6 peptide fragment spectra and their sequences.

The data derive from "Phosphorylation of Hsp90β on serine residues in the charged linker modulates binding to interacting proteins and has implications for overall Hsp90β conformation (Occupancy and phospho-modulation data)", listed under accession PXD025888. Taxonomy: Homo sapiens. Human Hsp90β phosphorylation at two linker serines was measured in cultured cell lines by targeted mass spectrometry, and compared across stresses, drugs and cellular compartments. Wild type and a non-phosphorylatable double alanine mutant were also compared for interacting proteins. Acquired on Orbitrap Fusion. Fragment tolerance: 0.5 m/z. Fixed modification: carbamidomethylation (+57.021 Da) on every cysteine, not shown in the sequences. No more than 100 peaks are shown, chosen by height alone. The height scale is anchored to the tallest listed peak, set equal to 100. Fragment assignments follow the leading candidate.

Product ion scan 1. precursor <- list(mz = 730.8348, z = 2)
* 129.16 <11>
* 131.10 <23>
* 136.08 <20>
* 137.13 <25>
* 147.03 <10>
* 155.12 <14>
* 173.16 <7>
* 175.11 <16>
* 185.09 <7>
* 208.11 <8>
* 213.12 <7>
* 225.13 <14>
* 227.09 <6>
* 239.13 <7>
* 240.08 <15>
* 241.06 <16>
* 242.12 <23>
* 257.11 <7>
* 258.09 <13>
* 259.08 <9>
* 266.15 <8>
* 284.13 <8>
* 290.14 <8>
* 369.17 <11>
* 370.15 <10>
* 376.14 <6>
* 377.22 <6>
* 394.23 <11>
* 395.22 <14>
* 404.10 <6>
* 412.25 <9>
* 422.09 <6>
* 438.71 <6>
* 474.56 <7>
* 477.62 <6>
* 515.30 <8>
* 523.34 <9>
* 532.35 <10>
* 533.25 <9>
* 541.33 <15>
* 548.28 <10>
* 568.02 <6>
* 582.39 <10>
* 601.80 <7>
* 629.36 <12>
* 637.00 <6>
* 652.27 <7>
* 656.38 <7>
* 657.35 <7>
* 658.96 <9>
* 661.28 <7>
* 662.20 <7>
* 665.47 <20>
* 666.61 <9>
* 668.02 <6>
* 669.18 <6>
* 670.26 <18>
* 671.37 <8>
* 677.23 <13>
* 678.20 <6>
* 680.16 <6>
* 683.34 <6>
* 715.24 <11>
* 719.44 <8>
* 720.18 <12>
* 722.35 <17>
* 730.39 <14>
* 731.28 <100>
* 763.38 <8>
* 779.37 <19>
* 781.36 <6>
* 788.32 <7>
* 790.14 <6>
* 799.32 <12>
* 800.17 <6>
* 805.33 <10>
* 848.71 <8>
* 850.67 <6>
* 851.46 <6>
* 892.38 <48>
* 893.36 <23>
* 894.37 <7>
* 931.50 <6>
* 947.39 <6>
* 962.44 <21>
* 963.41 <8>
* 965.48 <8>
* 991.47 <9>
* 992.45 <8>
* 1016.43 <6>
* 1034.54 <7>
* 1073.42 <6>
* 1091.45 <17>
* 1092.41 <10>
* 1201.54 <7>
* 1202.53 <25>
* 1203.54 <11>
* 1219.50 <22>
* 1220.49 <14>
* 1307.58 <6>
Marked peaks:
155.12	y1
284.13	y2
412.25	y3
541.33	y4
670.26	y5
799.32	y6
962.44	y7
1091.45	y8
1219.50	y9
242.12	b2
370.15	b3
662.20	b5
137.13	y1-H2O
266.15	y2-H2O
394.23	y3-H2O
395.22	y3-NH3
652.27	y5-H2O
781.36	y6-H2O
1073.42	y8-H2O
1201.54	y9-H2O
225.13	b2-NH3
136.08	Imm-Y
671.37	y5+i
800.17	y6+i
963.41	y7+i
1092.41	y8+i
1220.49	y9+i
Possible sequences:
1. IQQEYEEEQEK[+8.0142] | firm
Mods: a heavy SILAC label on K11 | Error: -0.5 ppm | Share of listed intensity explained: 30% | From protein: Centrosome and spindle pole-associated protein 1 (CSPP1, Q1MSJ5)

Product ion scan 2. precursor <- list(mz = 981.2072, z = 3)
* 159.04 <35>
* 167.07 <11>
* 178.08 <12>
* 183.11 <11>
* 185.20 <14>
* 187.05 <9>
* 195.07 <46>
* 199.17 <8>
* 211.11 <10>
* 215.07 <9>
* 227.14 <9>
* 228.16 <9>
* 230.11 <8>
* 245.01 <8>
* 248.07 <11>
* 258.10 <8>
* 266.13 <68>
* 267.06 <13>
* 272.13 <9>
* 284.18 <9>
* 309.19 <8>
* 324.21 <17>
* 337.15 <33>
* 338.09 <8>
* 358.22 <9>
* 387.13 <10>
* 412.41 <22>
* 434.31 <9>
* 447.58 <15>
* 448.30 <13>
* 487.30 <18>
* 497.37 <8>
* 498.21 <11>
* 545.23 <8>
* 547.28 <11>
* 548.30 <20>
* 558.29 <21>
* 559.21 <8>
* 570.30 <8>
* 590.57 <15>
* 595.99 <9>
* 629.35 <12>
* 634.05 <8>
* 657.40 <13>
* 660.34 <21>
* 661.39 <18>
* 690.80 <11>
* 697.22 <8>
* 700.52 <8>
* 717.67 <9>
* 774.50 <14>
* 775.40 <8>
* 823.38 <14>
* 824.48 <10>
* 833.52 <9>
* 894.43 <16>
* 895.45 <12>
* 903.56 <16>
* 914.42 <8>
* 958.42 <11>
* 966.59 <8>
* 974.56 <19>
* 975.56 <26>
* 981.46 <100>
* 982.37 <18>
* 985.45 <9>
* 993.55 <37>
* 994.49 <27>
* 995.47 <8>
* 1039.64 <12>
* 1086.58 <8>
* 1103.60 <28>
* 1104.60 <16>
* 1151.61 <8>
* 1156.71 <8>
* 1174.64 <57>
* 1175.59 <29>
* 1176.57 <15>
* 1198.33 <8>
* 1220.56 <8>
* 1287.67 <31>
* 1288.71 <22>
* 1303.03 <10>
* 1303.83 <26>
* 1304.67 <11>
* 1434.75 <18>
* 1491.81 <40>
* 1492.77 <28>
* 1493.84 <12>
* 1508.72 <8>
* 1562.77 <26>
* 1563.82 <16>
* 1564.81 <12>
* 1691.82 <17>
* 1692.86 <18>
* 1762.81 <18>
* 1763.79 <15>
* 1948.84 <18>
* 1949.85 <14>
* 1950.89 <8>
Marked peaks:
434.31	y3
548.30	y4
661.39	y5
774.50	y6
903.56	y7
974.56	y8
1103.60	y9
1174.64	y10
1287.67	y11
1434.75	y12
1491.81	y13
498.21	y13³⁺
1562.77	y14
1691.82	y15
1762.81	y16
1198.33	y21²⁺
195.07	b2
266.13	b3
337.15	b4
547.28	b6
660.34	b7
823.38	b8
412.41	b8²⁺
894.43	b9
993.55	b10
497.37	b10²⁺
690.80	b13²⁺
1086.58	y9-NH3
248.07	b3-H2O
167.07	a2
1151.61	a11
159.04	Imm-W
775.40	y6+i
895.45	b9+i
994.49	b10+i
1104.60	y9+i
1175.59	y10+i
1288.71	y11+i
1492.77	y13+i
1563.82	y14+i
1692.86	y15+i
1763.79	y16+i
Possible sequences:
1. GHAAPILYAVWAEAGFLAEAELLNLR[+10.0083]K[+8.0142] | firm
Mods: a heavy SILAC label on R26 and a heavy SILAC label on K27 | Error: +0.6 ppm | Share of listed intensity explained: 55% | From protein: Transketolase (TKT, P29401)

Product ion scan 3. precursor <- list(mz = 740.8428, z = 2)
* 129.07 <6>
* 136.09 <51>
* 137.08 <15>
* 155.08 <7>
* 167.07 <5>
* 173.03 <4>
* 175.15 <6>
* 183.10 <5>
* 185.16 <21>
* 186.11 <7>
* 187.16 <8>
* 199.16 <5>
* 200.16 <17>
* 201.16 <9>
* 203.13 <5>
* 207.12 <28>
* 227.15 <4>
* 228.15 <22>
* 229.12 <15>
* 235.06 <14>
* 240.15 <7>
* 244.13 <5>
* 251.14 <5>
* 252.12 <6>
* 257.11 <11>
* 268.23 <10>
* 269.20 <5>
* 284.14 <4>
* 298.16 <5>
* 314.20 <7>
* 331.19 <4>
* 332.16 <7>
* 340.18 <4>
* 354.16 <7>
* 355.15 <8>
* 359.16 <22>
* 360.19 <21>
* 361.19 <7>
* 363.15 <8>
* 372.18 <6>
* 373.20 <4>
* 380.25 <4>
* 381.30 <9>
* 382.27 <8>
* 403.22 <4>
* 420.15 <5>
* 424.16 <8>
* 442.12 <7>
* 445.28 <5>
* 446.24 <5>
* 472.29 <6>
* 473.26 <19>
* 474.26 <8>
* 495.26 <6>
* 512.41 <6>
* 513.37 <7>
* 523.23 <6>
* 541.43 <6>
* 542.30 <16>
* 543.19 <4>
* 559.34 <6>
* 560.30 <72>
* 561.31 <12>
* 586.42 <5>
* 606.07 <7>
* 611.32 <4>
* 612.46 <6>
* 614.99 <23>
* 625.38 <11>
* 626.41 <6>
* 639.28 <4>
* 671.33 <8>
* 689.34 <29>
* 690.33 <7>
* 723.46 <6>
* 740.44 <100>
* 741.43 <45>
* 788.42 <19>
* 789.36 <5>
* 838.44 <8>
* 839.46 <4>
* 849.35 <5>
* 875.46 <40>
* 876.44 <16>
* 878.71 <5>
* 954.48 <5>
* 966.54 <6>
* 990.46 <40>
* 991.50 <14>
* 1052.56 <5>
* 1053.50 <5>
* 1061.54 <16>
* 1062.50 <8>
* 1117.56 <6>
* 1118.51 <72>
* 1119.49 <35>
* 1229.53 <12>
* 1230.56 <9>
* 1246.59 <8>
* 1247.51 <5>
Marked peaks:
185.16	y1
332.16	y2
560.30	y4
689.34	y5
788.42	y6
875.46	y7
990.46	y8
1061.54	y9
1118.51	y10
1246.59	y11
235.06	b2
363.15	b3
420.15	b4
167.07	y1-H2O
314.20	y2-H2O
445.28	y3-H2O
542.30	y4-H2O
671.33	y5-H2O
1229.53	y11-NH3
614.99	y11-H2O²⁺
403.22	b4-NH3
473.26	b5-H2O
207.12	a2
561.31	y4+i
690.33	y5+i
789.36	y6+i
876.44	y7+i
991.50	y8+i
1062.50	y9+i
1119.49	y10+i
1230.56	y11-NH3+i
1247.51	y11+i
Possible sequences:
1. YAQGADSVEPMFR[+10.0083] | firm
Mods: a heavy SILAC label on R13 | Error: +1.3 ppm | Share of listed intensity explained: 47%

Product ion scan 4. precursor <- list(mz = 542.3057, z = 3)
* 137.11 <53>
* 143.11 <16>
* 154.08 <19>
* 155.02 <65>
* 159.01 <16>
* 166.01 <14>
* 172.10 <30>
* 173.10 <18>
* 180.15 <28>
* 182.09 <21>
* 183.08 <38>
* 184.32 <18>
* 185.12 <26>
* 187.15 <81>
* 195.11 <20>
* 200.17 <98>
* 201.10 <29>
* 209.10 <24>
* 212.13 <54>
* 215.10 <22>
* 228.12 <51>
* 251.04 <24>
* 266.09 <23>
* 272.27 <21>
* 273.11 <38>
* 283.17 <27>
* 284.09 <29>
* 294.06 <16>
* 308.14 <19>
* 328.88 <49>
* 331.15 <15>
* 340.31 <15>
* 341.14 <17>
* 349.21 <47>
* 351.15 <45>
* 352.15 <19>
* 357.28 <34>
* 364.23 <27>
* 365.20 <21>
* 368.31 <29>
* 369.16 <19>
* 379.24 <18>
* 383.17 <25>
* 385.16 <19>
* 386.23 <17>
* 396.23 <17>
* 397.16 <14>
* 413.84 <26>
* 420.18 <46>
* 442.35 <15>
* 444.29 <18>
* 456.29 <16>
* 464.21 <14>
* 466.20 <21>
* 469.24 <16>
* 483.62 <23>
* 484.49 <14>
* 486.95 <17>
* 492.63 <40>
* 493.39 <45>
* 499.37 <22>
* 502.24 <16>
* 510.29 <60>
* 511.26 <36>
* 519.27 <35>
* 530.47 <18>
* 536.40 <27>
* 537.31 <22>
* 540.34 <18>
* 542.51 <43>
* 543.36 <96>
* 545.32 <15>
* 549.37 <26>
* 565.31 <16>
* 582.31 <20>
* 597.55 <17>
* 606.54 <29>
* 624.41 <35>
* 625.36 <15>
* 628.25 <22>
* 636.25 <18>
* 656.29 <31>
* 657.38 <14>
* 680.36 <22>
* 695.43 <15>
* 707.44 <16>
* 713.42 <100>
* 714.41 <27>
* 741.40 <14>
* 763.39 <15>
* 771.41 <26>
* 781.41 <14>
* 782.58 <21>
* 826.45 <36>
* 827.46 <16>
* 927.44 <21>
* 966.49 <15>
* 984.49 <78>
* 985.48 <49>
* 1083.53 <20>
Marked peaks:
155.02	y1
212.13	y2
349.21	y3
420.18	y4
519.27	y5
656.29	y6
713.42	y7
357.28	y7²⁺
826.45	y8
413.84	y8²⁺
927.44	y9
464.21	y9²⁺
984.49	y10
492.63	y10²⁺
549.37	y11²⁺
606.54	y12²⁺
200.17	b2
707.44	b14²⁺
137.11	y1-H2O
195.11	y2-NH3
331.15	y3-H2O
502.24	y5-NH3
182.09	b2-H2O
183.08	b2-NH3
284.09	b3-NH3
396.23	b4-H2O
510.29	b5-H2O
680.36	b7-H2O
781.41	b8-H2O
172.10	a2
273.11	a3
328.88	y10³⁺ or y6²⁺
657.38	y6+i
714.41	y7+i
827.46	y8+i
985.48	y10+i
Possible sequences:
1. QATINIGTIGHVAHGK[+8.0142] | firm
Mods: a heavy SILAC label on K16 | Error: +1.0 ppm | Share of listed intensity explained: 46%

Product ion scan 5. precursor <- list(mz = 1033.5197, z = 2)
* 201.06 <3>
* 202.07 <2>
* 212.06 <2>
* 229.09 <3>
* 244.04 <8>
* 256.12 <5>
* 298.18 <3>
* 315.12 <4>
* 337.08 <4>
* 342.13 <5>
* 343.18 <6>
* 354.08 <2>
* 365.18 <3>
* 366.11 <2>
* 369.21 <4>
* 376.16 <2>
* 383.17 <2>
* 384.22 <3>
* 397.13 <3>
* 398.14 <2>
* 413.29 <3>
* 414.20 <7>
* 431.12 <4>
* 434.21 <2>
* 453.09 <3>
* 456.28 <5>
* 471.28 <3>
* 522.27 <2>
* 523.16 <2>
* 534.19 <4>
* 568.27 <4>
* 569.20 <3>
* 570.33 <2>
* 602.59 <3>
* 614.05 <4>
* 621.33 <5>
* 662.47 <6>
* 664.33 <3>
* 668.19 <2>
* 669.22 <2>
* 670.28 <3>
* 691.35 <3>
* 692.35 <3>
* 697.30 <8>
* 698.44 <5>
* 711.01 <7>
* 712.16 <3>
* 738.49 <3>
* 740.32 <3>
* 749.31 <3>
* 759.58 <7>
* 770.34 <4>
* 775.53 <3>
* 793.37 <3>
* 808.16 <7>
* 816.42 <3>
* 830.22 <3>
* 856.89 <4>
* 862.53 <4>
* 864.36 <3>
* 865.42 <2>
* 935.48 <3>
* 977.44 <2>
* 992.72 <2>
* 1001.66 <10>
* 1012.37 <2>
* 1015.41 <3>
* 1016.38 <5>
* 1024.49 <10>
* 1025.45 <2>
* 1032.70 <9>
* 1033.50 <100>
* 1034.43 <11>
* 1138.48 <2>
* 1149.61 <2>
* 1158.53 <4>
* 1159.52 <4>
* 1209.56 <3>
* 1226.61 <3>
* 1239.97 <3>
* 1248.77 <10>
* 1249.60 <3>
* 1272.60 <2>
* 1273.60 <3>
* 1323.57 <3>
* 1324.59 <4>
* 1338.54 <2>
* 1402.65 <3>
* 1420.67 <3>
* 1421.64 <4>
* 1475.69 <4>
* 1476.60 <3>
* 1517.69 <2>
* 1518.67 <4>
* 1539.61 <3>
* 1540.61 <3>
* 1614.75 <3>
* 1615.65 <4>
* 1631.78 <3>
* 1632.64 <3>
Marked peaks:
256.12	y2
369.21	y3
456.28	y4
670.28	y6
1273.60	y11
1402.65	y12
1539.61	y13
770.34	y13²⁺
862.53	y15²⁺
244.04	b2
343.18	b3
414.20	b4
664.33	b6
793.37	b7
864.36	b8
749.31	b13²⁺
397.13	b4-NH3
315.12	a3
1024.49	parent-H2O²⁺
1540.61	y13+i
Possible sequences:
1. DQVAIHEAM[+15.9949]EQQTISITK[+8.0142] | firm
Mods: oxidation on M9 and a heavy SILAC label on K18 | Error: +0.4 ppm | Share of listed intensity explained: 18% | From protein: DNA replication licensing factor MCM6 (MCM6, Q14566)

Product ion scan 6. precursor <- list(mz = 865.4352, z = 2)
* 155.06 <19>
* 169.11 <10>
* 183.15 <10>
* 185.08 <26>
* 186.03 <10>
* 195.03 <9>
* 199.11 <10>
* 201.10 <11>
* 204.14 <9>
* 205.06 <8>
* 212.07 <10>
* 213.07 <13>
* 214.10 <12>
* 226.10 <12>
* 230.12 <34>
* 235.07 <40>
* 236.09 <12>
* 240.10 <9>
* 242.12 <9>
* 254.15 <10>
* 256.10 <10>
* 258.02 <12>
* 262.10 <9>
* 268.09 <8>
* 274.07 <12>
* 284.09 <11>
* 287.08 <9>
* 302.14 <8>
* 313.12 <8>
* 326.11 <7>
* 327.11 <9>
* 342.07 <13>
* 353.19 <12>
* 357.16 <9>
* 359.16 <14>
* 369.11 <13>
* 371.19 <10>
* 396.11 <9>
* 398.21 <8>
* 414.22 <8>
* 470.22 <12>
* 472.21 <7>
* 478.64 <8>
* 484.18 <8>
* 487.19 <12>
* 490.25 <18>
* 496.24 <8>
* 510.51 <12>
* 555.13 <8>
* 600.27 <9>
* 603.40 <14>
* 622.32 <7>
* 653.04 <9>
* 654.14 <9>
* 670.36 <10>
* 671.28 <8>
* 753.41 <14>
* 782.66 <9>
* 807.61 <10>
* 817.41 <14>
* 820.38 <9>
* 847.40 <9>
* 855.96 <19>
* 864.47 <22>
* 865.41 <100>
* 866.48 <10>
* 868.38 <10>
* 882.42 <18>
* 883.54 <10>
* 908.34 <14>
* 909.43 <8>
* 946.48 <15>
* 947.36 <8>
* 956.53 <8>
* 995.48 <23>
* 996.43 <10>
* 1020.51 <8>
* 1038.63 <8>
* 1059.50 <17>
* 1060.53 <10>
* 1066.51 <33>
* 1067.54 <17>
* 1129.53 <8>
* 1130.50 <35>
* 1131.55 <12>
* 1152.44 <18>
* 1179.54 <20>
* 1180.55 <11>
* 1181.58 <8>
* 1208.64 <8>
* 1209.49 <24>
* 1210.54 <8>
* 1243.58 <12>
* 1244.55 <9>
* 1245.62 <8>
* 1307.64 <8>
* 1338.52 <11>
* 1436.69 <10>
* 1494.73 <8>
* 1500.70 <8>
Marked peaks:
185.08	y1
256.10	y2
357.16	y3
670.36	y6
817.41	y7
946.48	y8
1059.50	y9
1130.50	y10
1243.58	y11
622.32	y11²⁺
1500.70	y13
230.12	b2
359.16	b3
487.19	b4
600.27	b5
671.28	b6
212.07	b2-H2O
213.07	b2-NH3
342.07	b3-NH3
470.22	b4-NH3 or y4
855.96	parent-H2O²⁺
947.36	y8+i
1244.55	y11+i
Possible sequences:
1. TQEQLALEM[+15.9949]AELTAR[+10.0083] | firm
Mods: oxidation on M9 and a heavy SILAC label on R15 | Error: -1.9 ppm | Share of listed intensity explained: 25% | From protein: Moesin (MSN, P26038)